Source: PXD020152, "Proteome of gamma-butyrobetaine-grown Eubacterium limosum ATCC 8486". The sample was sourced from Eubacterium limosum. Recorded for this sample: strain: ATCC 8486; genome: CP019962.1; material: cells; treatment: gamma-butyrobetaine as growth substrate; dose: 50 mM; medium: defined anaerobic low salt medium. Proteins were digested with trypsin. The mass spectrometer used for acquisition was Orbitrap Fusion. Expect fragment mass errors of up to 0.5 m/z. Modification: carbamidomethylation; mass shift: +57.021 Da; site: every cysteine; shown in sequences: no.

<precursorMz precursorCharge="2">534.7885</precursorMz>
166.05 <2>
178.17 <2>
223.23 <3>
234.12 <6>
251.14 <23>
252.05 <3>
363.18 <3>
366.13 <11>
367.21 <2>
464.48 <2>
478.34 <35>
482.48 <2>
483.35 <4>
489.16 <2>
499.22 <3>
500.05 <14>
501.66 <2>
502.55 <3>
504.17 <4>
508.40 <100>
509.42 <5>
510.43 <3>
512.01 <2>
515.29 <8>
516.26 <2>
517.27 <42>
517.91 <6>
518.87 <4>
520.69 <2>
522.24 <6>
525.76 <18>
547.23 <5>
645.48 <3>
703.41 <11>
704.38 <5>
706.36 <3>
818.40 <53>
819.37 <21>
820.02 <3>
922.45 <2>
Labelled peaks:
mz,ion
818.40,y8
478.34,y9++
251.14,b2
819.37,y8 13C
525.76,p-H2O++
703.41,y7
366.13,b3
234.12,b2-NH3
522.24,b5
704.38,y7 13C
547.23,y5
504.17,b5-H2O
706.36,b7
223.23,a2
363.18,y3
922.45,b9
367.21,b3 13C
Candidates:
1. LHDGVAISEK: 0.99
PTMs: none | Elemental formula: C46H77N13O16 | Theoretical neutral mass: 1067.5611 Da | Cleavages seen: 6 of 9 | Neutral mass: 1067.562 Da